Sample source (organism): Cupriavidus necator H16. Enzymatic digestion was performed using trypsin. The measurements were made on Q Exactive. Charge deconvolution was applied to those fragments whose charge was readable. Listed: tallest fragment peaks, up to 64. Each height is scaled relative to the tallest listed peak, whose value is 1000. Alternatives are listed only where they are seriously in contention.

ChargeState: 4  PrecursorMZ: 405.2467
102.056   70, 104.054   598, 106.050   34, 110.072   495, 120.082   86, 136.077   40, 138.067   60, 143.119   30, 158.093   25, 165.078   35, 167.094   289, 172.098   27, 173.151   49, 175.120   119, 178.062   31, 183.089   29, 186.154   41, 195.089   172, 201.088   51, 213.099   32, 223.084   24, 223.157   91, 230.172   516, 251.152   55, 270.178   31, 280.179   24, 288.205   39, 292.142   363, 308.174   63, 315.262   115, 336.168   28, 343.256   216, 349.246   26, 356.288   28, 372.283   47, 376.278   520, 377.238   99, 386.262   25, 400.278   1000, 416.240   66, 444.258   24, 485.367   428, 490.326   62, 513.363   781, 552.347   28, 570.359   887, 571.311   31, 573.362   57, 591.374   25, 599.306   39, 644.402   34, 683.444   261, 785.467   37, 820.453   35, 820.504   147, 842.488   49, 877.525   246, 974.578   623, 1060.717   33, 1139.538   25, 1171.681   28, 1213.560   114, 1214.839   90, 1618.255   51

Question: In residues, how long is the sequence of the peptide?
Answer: It has 10 residues.

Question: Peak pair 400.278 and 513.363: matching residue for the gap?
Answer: Taking the difference yields 113.085, in agreement with leucine or isoleucine (L/I), residue mass 113.084.

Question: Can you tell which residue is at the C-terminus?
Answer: Lysine, K.

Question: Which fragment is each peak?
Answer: 104.05 = imm(M), 110.07 = imm(H), 167.09 = int GH-CO, 195.09 = int GH, 223.16 = int HI-CO, 230.17 = whole tag, 251.15 = int HI, 280.18 = int IH[Carbamidomethyl]-CO, 292.14 = int PGH, 308.17 = int IH[Carbamidomethyl], 315.26 = a1, 343.26 = b1, 372.28 = a2, 376.28 = y1, 400.28 = b2, 485.37 = a3, 513.36 = b3, 552.35 = y2-H2O, 570.36 = y2, 599.31 = int PGHIH[Carbamidomethyl], 644.40 = b4, 683.44 = y3, 820.50 = y4, 877.53 = y5, 974.58 = y6

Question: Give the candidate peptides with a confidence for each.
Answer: [TMT6plex]-IGIMPGHIH[Carbamidomethyl]K[TMT6plex] (high, 90%)